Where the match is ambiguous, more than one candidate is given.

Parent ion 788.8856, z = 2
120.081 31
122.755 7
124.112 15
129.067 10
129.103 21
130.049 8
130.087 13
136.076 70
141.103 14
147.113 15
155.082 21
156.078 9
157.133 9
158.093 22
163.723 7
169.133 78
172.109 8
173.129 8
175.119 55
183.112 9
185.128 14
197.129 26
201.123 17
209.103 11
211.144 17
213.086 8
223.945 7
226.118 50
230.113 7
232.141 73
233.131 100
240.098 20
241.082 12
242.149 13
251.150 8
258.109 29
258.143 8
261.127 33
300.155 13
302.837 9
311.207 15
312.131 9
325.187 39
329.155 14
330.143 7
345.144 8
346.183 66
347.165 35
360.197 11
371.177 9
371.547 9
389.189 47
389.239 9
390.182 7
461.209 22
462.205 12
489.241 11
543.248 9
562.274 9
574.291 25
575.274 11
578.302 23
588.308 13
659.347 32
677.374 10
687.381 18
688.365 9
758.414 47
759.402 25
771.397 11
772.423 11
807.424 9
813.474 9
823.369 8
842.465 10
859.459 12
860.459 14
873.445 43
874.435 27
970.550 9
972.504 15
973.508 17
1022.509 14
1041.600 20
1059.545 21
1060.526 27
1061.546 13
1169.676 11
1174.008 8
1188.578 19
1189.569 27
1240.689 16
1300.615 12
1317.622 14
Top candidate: M[Oxidation]LQESVDALLDNGR (confidence 0.99)
Modifications: oxidation on M1
Elemental formula: C64H109N19O25S
Calculated monoisotopic mass: 1575.7563 Da
Share of listed intensity explained: 39%
Bonds covered: 12 of 13
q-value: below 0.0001
Precursor neutral mass: 1575.757 Da
Order not shown by the fragments: M1-L2
Ion assignments:
y1-NH3	158.093
y1	175.119
b2-CH4SO	197.129
y2	232.141
a2	233.131
b2	261.127
internal DAL	300.155
b3-CH4SO	325.187
y3-NH3	329.155
internal QES	345.144
y3	346.183
b3-H2O	371.177
b3	389.189
y4	461.209
y5	574.291
y6	687.381
y7	758.414
y8	873.445
y9	972.504
y9 iso1	973.508
y10	1059.545
y11	1188.578
Looks chimeric with: AHGVNVVEYEQDYSIAVEQGR (3+, m/z 788.38): b2 209.103, y3 360.197, y4 489.241, b6 578.302, y5 588.308, y6 659.347, b7 677.374, y8 859.459

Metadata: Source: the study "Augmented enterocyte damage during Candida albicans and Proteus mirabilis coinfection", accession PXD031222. Organisms in this study: Candida albicans and Proteus mirabilis HI4320. Enzyme: trypsin. The experiment used Q Exactive HF as its mass spectrometer.